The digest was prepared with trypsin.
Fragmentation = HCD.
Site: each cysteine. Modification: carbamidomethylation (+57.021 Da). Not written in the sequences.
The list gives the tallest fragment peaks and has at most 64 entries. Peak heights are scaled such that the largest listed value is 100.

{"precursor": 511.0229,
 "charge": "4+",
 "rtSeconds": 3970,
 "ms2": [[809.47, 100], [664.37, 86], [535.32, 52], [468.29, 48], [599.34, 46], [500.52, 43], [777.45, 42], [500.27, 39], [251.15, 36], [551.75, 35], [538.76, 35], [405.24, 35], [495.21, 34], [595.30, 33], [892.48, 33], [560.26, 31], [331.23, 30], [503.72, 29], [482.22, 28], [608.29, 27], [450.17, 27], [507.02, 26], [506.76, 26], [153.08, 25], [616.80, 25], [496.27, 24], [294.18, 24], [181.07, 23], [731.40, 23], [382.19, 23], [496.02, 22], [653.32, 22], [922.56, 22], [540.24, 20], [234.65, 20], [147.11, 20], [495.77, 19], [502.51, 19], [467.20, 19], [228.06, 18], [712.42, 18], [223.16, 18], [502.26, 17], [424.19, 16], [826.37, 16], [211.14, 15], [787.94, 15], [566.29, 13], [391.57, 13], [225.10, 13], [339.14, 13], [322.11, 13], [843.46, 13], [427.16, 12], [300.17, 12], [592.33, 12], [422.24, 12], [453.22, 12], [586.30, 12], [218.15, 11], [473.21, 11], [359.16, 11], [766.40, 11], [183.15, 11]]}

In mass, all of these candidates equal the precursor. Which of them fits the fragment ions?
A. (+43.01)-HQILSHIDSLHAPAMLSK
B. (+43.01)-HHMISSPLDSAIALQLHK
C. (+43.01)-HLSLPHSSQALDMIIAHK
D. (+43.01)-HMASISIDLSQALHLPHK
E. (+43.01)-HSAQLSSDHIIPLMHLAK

The peptide is (+43.01)-HSAQLSSDHIIPLMHLAK (E). Compare the matched b and y ions: 2 for A, 2 for B, 5 for C, 2 for D and 20 for E.

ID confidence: 99%
Identified fragments: y1 at 147.11; y2 at 218.15; y3 at 331.23; y4 at 468.29; y4^2+ at 234.65; y5 at 599.34; y5^2+ at 300.17; y6 at 712.42; y7 at 809.47; y7^2+ at 405.24; y8 at 922.56; y10^3+ at 391.57; y13^2+ at 731.40; y14^2+ at 787.94; b1 at 181.07; b3 at 339.14; b4 at 467.20; b9^2+ at 503.72; b10^2+ at 560.26; b11^2+ at 616.80; y15-17^2+ at 843.46; b4-17 at 450.17; b4-18^2+ at 225.10; b9-17^2+ at 495.21; b10-17^2+ at 551.75; b11-17^2+ at 608.29; a1 at 153.08; prec-17^4+ at 506.76; int. IP-28 at 183.15; int. IP at 211.14; int. HI-28 at 223.16; int. HI at 251.15; int. LMH at 382.19; int. SSDH at 427.16; int. PLMHL at 592.33; prec-17^4+ isotope at 507.02